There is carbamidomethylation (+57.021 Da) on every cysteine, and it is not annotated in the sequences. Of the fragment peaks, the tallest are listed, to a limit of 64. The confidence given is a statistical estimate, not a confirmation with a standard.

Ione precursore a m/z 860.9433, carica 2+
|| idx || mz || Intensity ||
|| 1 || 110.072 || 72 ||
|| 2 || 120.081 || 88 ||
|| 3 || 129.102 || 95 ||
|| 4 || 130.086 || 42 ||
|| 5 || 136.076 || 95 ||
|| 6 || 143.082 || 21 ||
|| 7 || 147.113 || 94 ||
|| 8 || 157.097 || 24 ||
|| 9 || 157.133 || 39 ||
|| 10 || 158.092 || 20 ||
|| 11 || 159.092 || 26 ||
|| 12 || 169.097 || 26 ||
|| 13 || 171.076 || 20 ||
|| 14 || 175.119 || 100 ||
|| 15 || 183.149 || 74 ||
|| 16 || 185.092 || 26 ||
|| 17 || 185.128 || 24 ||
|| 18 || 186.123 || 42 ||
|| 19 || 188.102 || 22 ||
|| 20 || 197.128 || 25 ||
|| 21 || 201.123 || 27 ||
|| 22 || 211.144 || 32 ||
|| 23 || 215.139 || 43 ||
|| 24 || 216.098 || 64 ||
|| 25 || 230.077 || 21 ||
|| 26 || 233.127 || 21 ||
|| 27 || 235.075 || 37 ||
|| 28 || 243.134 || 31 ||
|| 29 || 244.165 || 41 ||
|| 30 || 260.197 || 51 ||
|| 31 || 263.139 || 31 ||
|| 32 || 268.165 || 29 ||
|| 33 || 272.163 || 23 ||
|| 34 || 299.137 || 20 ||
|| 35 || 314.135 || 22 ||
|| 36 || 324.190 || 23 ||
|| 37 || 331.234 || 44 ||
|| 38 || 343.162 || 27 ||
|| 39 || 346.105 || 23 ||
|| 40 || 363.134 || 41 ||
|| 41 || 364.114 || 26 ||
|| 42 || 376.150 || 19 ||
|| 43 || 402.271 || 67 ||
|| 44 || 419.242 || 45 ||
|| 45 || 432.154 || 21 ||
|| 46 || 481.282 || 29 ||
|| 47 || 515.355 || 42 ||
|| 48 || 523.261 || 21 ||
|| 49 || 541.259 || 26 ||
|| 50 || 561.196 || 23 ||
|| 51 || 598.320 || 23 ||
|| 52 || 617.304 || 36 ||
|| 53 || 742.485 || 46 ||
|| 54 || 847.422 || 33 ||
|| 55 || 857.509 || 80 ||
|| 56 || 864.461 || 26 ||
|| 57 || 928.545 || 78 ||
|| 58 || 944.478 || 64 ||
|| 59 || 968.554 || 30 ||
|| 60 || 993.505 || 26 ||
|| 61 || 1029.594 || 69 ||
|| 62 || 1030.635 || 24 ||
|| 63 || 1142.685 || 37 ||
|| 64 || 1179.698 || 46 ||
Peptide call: NTM[Oxidation]SELTAN[Deamidated]NILAALK (95%)
PTMs: oxidation on M3 and deamidation on N9
Chemical formula: C72H125N19O27S
Monoisotopic mass: 1719.8713 Da
Error: +0.4 ppm
Bond coverage: 12 of 15
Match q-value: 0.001
Neutral mass: 1719.872 Da
Order taken from the database: N1-T2, S4-E5, N10-I11
Peak assignments:
* 129.10 = y1-H2O
* 130.09 = y1-NH3
* 147.11 = y1
* 188.10 = a2
* 216.10 = b2
* 260.20 = y2
* 299.14 = b3-CH4SO
* 331.23 = y3
* 343.16 = internal-N[Deamidated]NI
* 346.11 = b3-NH3
* 363.13 = b3
* 364.11 = internal-M[Oxidation]SE
* 402.27 = y4
* 432.15 = b4-H2O
* 515.36 = y5
* 561.20 = b5-H2O
* 742.49 = y7
* 857.51 = y8
* 928.55 = y9
* 1029.59 = y10
* 1142.69 = y11

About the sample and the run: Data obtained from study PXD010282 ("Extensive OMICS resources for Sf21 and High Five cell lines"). The study covers Spodoptera frugiperda and Trichoplusia ni. Sample details: strain: Sf21; material: cells; extract: tryptic peptides, high pH reversed-phase prefractionated; method: MaxQuant Andromeda peak list, HCD FTMS. Proteins were digested with trypsin. Processing: isotope clusters collapsed and converted to charge 1; other peaks left as measured.